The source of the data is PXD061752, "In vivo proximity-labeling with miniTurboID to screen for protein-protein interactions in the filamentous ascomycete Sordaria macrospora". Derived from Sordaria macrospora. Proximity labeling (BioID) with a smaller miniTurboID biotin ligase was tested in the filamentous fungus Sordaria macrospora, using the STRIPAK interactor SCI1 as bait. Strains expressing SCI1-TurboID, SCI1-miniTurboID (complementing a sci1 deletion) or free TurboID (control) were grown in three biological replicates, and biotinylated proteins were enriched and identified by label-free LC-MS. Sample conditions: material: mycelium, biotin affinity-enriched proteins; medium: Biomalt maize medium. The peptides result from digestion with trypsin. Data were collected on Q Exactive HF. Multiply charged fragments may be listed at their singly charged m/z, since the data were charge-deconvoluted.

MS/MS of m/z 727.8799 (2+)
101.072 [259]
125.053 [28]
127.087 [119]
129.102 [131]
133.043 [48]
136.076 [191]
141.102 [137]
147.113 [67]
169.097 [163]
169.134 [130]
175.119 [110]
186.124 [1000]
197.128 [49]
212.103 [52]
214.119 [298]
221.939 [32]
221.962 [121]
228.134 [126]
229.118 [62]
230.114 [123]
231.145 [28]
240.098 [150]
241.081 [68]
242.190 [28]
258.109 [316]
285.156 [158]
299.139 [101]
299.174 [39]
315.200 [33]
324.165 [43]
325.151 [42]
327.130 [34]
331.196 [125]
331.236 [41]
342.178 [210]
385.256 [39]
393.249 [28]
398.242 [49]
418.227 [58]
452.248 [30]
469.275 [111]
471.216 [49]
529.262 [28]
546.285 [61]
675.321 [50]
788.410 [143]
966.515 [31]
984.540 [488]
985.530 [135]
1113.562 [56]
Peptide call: NVQEPVLEQSPSK [99%]
PTMs: none
Molecular formula: C62H103N17O23
Calculated monoisotopic mass: 1453.7413 Da
Precursor mass error: +2.7 ppm
Explained intensity: 67%
Bond coverage: 9 of 12
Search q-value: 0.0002
From protein: homogentisate 1,2-dioxygenase (SMACR_00712, A0A8S8ZWT7)
Residues: 87-99
Taxon: Sordaria macrospora
Observed mass: 1453.745 Da
Order not shown by the fragments: N1-V2, P5-V6, P11-S12
Fragment ions: 147.113 y1+, 331.196 y3+, 418.227 y4+, 546.285 y5+, 675.321 y6+, 788.410 y7+, 984.540 y9+, 1113.562 y10+, 214.119 b2+, 342.178 b3+, 471.216 b4+, 129.102 y1-H2O+, 529.262 y5-NH3+, 966.515 y9-H2O+, 324.165 b3-H2O+, 325.151 b3-NH3+, 186.124 a2+, 169.134 int(PV-CO), 197.128 int(PV), 228.134 int(VQ), 230.114 int(QE-CO), 240.098 int(QE-H2O), 258.109 int(QE), 101.072 imm(Q)